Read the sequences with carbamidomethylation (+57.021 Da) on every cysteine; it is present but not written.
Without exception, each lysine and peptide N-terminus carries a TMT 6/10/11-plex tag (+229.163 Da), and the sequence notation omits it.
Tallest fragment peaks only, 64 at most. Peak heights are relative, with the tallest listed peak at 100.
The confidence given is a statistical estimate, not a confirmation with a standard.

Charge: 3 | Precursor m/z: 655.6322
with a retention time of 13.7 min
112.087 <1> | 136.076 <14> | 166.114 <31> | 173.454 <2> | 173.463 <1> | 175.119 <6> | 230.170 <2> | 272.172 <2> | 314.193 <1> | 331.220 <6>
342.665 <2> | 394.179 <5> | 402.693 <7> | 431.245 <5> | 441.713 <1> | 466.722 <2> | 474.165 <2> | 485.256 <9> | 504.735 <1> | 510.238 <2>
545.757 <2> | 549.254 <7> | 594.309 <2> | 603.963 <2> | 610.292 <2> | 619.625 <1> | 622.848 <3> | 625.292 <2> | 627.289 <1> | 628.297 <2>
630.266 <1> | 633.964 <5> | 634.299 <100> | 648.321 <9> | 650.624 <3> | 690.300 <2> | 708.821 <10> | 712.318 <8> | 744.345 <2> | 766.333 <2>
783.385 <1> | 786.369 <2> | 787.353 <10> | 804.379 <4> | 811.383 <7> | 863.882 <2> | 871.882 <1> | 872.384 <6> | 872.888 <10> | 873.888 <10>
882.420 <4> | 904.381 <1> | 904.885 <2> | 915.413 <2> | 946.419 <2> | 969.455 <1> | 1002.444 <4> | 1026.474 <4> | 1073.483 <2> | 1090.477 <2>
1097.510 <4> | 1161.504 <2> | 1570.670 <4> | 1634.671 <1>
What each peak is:
175.119  y1
331.220  y2
166.114  y2²⁺
804.379  y6
402.693  y6²⁺
466.722  y8²⁺
510.238  y9²⁺
545.757  y10²⁺
627.289  y11²⁺
708.821  y12²⁺
766.333  y13²⁺
549.254  b3
712.318  b4
946.419  b6
1090.477  b8
1161.504  b9
1634.671  b13
314.193  y2-NH3
690.300  y5-NH3
786.369  y6-H2O
787.353  y6-NH3
394.179  y6-NH3²⁺
915.413  y8-NH3
1002.444  y9-NH3
1073.483  y10-NH3
485.256  b3-CH4SO
648.321  b4-CH4SO
811.383  b5-CH4SO
882.420  b6-CH4SO
969.455  b7-CH4SO
1026.474  b8-CH4SO
1097.510  b9-CH4SO
1570.670  b13-CH4SO
634.299  precursor-CH4SO³⁺
474.165  int(PCTD)
630.266  int(PCTDR)
112.087  imm(R-NH3)
136.076  imm(Y)
230.170  cleaved tag
Candidate: GM[Oxidation]DYYASGAPCTDRR (confidence 0.99)
Theoretical neutral mass: 1963.8719 Da | Mass error: +1.4 ppm | Backbone bonds with an ion: 10 of 14 | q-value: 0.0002 | Protein match: Sperm microtubule inner protein 6 (SPMIP6, Q8NCR6)

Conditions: Taxon: Homo sapiens. The study asks why semen from a short ejaculatory abstinence gives better sperm quality and IVF outcomes. Normal men gave a semen sample after 3–7 days of abstinence and a second one after 1–3 hours, and sperm proteomes and protein lysine modifications were compared between the two abstinence periods. Experimental condition: material: sperm from semen; clinical group: normal. Digestion enzyme: trypsin. Tandem mass spectra were obtained on Orbitrap Fusion by means of HCD fragmentation.